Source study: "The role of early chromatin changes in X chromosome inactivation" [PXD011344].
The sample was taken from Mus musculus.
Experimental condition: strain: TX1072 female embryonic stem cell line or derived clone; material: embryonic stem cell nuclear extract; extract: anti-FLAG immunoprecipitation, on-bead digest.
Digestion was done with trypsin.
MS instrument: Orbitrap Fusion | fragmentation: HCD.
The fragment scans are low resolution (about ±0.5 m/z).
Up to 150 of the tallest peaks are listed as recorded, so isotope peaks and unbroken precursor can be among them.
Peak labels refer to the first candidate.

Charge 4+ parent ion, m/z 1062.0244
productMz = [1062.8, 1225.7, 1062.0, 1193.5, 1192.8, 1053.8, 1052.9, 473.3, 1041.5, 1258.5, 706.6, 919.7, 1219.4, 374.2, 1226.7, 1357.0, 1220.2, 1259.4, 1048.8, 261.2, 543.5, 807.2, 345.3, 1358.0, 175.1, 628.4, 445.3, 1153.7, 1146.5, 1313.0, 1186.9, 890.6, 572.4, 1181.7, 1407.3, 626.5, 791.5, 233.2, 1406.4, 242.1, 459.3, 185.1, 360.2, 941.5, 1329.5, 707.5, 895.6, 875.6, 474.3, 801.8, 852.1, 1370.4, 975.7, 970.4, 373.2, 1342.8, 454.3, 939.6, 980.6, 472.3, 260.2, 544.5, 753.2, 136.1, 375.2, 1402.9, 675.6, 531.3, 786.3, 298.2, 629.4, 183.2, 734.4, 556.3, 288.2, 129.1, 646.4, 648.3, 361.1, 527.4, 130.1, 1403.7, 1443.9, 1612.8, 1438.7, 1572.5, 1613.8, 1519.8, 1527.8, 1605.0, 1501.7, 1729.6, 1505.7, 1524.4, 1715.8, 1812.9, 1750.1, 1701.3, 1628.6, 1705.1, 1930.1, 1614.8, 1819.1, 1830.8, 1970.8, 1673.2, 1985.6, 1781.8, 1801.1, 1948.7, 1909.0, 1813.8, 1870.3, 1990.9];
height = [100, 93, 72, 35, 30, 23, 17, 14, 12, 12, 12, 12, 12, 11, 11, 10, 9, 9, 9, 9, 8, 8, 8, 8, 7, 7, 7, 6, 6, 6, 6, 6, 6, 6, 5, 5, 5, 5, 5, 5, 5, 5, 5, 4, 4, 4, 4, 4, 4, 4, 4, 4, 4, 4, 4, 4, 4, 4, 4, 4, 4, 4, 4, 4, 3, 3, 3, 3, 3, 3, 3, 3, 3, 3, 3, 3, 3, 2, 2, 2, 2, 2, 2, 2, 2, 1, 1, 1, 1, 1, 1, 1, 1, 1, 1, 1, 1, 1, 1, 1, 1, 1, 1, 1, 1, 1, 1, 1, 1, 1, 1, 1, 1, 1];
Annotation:
175.1	y_1
233.2	a_2
261.2	b_2
345.3	y_3
374.2	b_3
375.2	b_3 iso1
445.3	a_4
473.3	b_4
531.3	y_5
543.5	y_10(2+)
572.4	b_5
626.5	y_12-H3PO4(2+)
791.5	b_14(2+)
875.6	y_16(2+)
1052.9	y_30-H3PO4(3+)
1192.8	y_34-H3PO4(3+) or y_33(3+)
1258.5	y_35(3+)
1909.0	b_17
Best match: LFLVVPPPQRDFTAEPTENGSEAFPGVPS[Phospho]PTRAEGEAVR (confidence 70%) or anything else (confidence 30%)
Neutral mass: 4244.068 Da